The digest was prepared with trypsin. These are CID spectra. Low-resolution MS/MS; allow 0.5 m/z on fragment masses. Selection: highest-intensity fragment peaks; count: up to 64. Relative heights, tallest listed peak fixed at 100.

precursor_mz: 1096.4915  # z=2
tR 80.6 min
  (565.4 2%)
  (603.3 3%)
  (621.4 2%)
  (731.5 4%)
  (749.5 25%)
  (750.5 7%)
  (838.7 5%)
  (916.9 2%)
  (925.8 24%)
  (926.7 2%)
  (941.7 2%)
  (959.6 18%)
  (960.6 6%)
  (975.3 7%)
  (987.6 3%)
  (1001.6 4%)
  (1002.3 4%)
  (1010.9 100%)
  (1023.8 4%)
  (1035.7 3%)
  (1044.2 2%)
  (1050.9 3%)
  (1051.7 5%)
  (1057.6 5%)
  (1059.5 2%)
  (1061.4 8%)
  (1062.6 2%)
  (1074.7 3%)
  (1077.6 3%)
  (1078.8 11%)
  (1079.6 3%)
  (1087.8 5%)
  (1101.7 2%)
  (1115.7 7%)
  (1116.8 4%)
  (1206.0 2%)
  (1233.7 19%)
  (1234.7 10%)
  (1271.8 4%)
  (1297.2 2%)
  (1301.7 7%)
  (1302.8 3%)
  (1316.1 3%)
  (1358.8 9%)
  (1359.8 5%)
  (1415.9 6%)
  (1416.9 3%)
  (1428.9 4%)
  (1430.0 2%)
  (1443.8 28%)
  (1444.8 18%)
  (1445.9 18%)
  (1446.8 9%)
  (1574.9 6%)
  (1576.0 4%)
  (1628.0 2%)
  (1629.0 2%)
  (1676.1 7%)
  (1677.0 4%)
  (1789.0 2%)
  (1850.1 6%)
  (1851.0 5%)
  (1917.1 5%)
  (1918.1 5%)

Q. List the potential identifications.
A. GDAVC[Propionamide]TESGWRPLPSC[Carbamidomethyl]EEK - 0.90

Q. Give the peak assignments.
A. 565.4 -> y4, 749.5 -> y6 +PS, 959.6 -> y8 +PL, 1115.7 -> y9 +R, 1301.7 -> y10 +W, 1358.8 -> y11 +G, 1445.9 -> y12 +S, 1574.9 -> y13 +E, 1676.1 -> y14 +T, 838.7 -> y14++, 1850.1 -> y15 +C[Propionamide], 925.8 -> y15++, 975.3 -> y16++ +V, 1010.9 -> y17++ +A, 1077.6 -> b10, 1233.7 -> b11 +R, 1443.8 -> b13 +PL, 1628.0 -> b15 +PS, 1917.1 -> b17 +C[Carbamidomethyl]E, 731.5 -> y6-H2O, 941.7 -> y8-H2O, 1428.9 -> y12-NH3, 1001.6 -> y17-H2O++, 1059.5 -> b10-H2O, 1415.9 -> a13, 1087.8 -> parent-H2O++, 750.5 -> y6 isotope, 960.6 -> y8 isotope, 1116.8 -> y9 isotope, 1234.7 -> b11 isotope, 1359.8 -> y11 isotope, 1430.0 -> y12-NH3 isotope, 1444.8 -> b13 isotope, 1446.8 -> y12 isotope, 1576.0 -> y13 isotope, 1629.0 -> b15 isotope, 1677.0 -> y14 isotope, 1851.0 -> y15 isotope, 1918.1 -> b17 isotope

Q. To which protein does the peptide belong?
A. Complement factor H (CFH, P08603), residues 247 to 265.

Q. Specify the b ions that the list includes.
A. b10, b11, b13, b15 and b17.